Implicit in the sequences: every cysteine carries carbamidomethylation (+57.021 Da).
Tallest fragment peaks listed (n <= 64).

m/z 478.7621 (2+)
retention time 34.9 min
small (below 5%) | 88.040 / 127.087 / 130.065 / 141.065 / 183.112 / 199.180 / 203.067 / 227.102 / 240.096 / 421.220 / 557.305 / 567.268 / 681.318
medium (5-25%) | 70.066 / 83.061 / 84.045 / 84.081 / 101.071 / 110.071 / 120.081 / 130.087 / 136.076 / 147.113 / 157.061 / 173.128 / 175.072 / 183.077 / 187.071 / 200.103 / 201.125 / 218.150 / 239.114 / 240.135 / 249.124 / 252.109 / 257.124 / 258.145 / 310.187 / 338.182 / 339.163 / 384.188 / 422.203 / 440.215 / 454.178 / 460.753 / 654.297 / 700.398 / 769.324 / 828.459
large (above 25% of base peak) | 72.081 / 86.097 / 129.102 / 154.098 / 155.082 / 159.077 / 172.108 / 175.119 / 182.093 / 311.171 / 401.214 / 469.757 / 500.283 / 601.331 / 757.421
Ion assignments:
| m/z | ion |
|---|---|
| 175.119 | y(1) |
| 401.214 | y(3) |
| 500.283 | y(4) |
| 601.331 | y(5) |
| 700.398 | y(6) |
| 757.421 | y(7) |
| 828.459 | y(8) |
| 200.103 | b(2) |
| 257.124 | b(3) |
| 384.188 | y(3)-NH3 |
| 182.093 | b(2)-H2O |
| 183.077 | b(2)-NH3 |
| 239.114 | b(3)-H2O |
| 240.096 | b(3)-NH3 |
| 338.182 | b(4)-H2O |
| 339.163 | b(4)-NH3 |
| 440.215 | b(5)-NH3 |
| 101.071 | a(1) |
| 172.108 | a(2) |
| 469.757 | precursor-H2O^2 |
| 173.128 | internal VT-CO |
| 183.112 | internal VT-H2O |
| 201.125 | internal VT |
| 227.102 | internal PE |
| 240.135 | internal GVT-H2O |
| 258.145 | internal GVT |
| 70.066 | immonium P |
| 72.081 | immonium V |
| 84.045 | immonium E-H2O |
Sequences that fit:
1. QAGVTVPER	99%
Elemental formula: C40H69N13O14
Mass error: +1.0 ppm
Share of listed intensity explained: 62%
Cleavages seen: 7 of 8
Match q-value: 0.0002
Source protein: Putative lipoprotein (PBR_0582, D8DXS5)
Position in protein: 166-174
Organism: Segatella baroniae
Measured neutral mass: 955.510 Da
Order taken from the database: P7-E8

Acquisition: The sample was taken from Segatella baroniae B14. Sample details: strain: B14; material: cells; medium: M2-B. Digest: trypsin. Note that the data were acquired on Q Exactive HF with HCD fragmentation.